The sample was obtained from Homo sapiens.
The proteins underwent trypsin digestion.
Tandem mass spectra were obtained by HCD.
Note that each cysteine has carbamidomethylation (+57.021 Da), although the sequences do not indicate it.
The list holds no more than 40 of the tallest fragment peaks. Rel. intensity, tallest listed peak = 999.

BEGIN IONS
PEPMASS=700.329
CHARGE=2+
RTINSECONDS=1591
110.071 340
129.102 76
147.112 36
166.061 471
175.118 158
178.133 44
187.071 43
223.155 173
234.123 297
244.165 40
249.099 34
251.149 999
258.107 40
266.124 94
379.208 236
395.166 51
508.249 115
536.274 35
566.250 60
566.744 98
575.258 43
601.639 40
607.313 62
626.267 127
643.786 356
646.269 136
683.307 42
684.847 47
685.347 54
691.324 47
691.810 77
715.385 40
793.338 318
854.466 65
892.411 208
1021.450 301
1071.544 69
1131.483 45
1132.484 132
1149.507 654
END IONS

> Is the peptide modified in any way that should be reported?
The answer is no.

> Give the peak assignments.
y1+ +R 175.118, y5+ 646.269, y6+ +F 793.338, y7+ +V 892.411, y8+ +E 1021.450, y9+ +Q 1149.507, y9++ 575.258, y10++ +H 643.786, b2+ +IH 251.149, b3+ +Q 379.208, b4+ +E 508.249, b5+ +V 607.313, y9-NH3+ 1132.484, y9-H2O++ 566.250, y9-NH3++ 566.744, a2+ 223.155, p-H2O++ 691.324, p-NH3++ 691.810, internal QE 258.107, internal HQ 266.124, internal HQE 395.166, imm H 110.071

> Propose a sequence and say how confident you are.
IHQEVFSSCHR
Conf.: very strong, 99%

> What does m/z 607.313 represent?
The identity of the m/z 607.313 peak is b5+: the first 5 residues (IHQEV), charge 1+.

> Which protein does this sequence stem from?
Kinetochore-associated protein NSL1 homolog (NSL1, Q96IY1), residues 216 to 226.